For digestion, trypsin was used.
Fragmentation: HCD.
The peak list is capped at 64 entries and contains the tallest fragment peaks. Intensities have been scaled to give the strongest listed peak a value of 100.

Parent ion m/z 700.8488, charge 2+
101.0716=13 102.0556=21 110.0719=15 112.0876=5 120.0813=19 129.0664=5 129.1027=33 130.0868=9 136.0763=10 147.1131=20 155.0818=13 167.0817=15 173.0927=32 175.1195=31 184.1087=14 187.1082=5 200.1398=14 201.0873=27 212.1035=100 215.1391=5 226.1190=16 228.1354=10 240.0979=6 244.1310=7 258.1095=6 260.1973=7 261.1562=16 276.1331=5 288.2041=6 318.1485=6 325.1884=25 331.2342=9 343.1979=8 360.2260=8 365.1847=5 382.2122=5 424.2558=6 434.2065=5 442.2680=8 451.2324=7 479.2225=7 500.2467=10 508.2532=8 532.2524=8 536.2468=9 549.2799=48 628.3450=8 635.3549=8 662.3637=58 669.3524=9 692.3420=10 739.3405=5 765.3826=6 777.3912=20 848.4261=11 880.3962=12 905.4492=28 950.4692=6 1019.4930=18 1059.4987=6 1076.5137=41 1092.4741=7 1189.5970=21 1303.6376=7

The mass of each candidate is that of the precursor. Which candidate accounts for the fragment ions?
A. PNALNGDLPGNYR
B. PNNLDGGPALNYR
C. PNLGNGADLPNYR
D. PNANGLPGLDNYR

Candidate C.

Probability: 99%
Fragment matches: 175.12 -> y1, 549.28 -> y4, 662.36 -> y5, 777.39 -> y6, 848.43 -> y7, 905.45 -> y8, 1019.49 -> y9, 1076.51 -> y10, 1189.60 -> y11, 1303.64 -> y12, 212.10 -> b2, 325.19 -> b3, 382.21 -> b4, 739.34 -> b8, 532.25 -> y4-17, 365.18 -> b4-17, 479.22 -> b5-17, 536.25 -> b6-17, 184.11 -> a2, 692.34 -> parent-17^2, 101.07 -> internal-GA-28, 129.07 -> internal-GA, 200.14 -> internal-NL-28, 228.14 -> internal-NL, 112.09 -> Imm-R-17, 136.08 -> Imm-Y